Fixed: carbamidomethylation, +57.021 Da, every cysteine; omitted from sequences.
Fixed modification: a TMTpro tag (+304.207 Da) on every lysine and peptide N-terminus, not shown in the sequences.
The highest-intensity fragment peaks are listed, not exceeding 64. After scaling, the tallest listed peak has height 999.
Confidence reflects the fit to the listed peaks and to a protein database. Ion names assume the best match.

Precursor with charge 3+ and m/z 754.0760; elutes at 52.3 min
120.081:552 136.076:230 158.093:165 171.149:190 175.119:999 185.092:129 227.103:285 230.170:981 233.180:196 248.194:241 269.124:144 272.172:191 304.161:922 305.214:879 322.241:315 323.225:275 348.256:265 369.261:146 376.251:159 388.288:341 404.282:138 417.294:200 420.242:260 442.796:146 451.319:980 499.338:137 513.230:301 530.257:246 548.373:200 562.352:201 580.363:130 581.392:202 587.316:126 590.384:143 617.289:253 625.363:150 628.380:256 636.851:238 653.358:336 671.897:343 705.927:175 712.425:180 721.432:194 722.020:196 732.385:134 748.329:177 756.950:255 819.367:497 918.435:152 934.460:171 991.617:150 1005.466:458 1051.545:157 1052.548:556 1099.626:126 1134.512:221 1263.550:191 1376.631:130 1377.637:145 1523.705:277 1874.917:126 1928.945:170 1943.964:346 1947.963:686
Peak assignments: 175.119 -> y1, 304.161 -> y2, 305.214 -> cleaved tag, 120.081 -> F immonium, 819.367 -> y7, 1005.466 -> y9, 671.897 -> b6++, 513.230 -> y4-NH3, 1523.705 -> y13, 628.380 -> b5++, 756.950 -> b8++, 617.289 -> y5, 530.257 -> y4, 1134.512 -> y10, 721.432 -> b7++, 1263.550 -> y11, 712.425 -> b7-H2O++, 748.329 -> y6, 158.093 -> y1-NH3, 918.435 -> y8, 442.796 -> b2++, 369.261 -> b1++, 1377.637 -> y12 isotope, 499.338 -> b3++, 1376.631 -> y12
Likeliest peptide: KFLEESVAMSPEER
Probability: 0.99
Theoretical neutral mass: 2259.2066 Da
Precursor error: -0.2 ppm
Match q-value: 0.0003
Source protein: Ubiquitin carboxyl-terminal hydrolase isozyme L3 (Uchl3, Q91Y78)
Order taken from the database: P11-E12

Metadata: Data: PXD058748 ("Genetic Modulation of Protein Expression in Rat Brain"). The material is from Rattus norvegicus. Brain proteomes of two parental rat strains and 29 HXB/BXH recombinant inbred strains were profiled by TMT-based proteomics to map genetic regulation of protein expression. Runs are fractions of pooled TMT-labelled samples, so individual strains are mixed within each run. Experimental condition: material: whole brain. The protease here was trypsin. Acquisition: HCD on Orbitrap Fusion.